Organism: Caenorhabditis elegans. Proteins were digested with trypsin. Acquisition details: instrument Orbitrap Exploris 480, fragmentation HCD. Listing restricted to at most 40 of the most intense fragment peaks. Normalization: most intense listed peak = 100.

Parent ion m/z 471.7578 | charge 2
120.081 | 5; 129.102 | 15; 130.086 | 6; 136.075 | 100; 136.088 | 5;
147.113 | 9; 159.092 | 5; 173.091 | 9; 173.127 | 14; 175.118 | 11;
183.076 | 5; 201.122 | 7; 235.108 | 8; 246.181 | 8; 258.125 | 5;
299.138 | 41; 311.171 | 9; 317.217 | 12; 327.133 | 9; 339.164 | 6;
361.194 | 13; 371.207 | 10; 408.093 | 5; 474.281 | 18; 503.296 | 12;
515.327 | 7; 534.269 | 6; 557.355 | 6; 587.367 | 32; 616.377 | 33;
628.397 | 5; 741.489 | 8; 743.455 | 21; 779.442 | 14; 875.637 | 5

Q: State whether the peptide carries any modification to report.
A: The answer is no.

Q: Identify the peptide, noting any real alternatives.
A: YYLWAVK (99%)

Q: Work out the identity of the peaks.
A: 147.113 (y(1) +K), 246.181 (y(2) +V), 317.217 (y(3) +A), 503.296 (y(4) +W), 616.377 (y(5) +L), 779.442 (y(6) +Y), 327.133 (b(2) +YY), 129.102 (y(1)-18), 130.086 (y(1)-17), 299.138 (a(2)), 258.125 (WA internal), 371.207 (LWA internal), 534.269 (YLWA internal), 136.075 (Y immonium), 159.092 (W immonium)

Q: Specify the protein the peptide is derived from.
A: Sex muscle abnormal protein 5 (sem-5, P29355), residues 119 to 125.